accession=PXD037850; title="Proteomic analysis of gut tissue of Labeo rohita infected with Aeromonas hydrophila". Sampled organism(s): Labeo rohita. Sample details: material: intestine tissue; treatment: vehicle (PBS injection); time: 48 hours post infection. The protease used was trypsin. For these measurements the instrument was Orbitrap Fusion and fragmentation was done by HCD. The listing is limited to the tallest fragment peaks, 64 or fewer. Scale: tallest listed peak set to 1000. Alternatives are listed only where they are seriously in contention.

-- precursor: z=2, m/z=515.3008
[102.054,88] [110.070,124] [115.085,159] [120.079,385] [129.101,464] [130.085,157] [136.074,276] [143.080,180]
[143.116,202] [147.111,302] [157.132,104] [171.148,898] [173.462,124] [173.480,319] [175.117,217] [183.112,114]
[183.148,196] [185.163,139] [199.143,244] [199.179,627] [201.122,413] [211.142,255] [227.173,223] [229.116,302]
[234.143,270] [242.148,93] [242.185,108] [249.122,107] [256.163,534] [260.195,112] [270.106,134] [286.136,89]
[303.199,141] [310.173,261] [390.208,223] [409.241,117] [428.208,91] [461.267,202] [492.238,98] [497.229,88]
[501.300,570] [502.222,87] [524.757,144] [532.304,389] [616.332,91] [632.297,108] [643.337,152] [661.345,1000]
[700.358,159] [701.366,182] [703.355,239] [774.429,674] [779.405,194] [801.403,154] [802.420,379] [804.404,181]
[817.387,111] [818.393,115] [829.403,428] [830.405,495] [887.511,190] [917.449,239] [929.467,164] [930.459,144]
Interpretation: AALIEAGGISK
How sure: 0.99
Theoretical neutral mass: 1028.5866 Da
Observed mass: 1028.587 Da
Peak labels: 147.111 y1, 234.143 y2, 461.267 y5, 532.304 y6, 661.345 y7, 774.429 y8, 887.511 y9, 143.080 b2, 256.163 b3, 129.101 y1-18, 130.085 y1-17, 643.337 y7-18, 115.085 a2, 102.054 E immonium